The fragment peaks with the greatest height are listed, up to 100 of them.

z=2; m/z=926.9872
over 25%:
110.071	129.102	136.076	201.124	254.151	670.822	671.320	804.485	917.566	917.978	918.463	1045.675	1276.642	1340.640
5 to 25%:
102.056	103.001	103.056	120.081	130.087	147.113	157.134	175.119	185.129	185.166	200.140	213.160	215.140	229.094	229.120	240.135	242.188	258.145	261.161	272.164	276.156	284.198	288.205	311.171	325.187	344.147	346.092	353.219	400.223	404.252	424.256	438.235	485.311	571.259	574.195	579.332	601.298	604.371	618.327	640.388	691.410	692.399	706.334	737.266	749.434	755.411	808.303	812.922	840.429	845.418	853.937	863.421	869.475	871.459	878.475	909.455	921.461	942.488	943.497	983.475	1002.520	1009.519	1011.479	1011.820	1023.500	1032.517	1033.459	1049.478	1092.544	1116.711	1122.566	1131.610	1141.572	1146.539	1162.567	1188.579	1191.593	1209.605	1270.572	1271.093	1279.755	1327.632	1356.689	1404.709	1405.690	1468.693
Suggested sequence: DLDDDYAKILSSLKEK
P(correct): 0.99
Also possible: none
Elemental formula: C81H133N19O30; Monoisotopic mass: 1851.9466 Da; Error: +7.2 ppm; Explained intensity: 45%; Bonds covered: 13 of 15; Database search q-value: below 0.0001; Taxon: Methanococcus maripaludis; Order taken from the database: S12-L13
Annotation:
- 147.113: y1
- 276.156: y2
- 404.252: y3
- 604.371: y5
- 691.410: y6
- 804.485: y7
- 917.566: y8
- 1045.675: y9
- 1116.711: y10
- 1279.755: y11
- 640.388: y11++
- 755.411: y13++
- 812.922: y14++
- 869.475: y15++
- 229.120: b2
- 344.147: b3
- 574.195: b5
- 737.266: b6
- 808.303: b7
- 1049.478: b9
- 1162.567: b10
- 853.937: b15++
- 129.102: y1-H2O
- 130.087: y1-NH3
- 258.145: y2-H2O
- 845.418: b15-NH3++
- 201.124: a2
- 917.978: precursor-H2O++
- 918.463: precursor-NH3++
- 346.092: DDD internal
- 102.056: E immonium
- 136.076: Y immonium

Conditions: The study's record names Nitratidesulfovibrio vulgaris str. Hildenborough and Methanococcus maripaludis S2. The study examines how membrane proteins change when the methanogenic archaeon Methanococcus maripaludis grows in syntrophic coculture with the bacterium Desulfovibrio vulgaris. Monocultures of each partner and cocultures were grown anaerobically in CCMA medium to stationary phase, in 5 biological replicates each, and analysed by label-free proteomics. Sample details: treatment: monoculture; material: whole cells; medium: CCMA medium, anaerobic, 37 °C; time: stationary phase. Digestion of the proteins employed trypsin. The measurements used Orbitrap Exploris 480 as the mass spectrometer and HCD for fragmentation.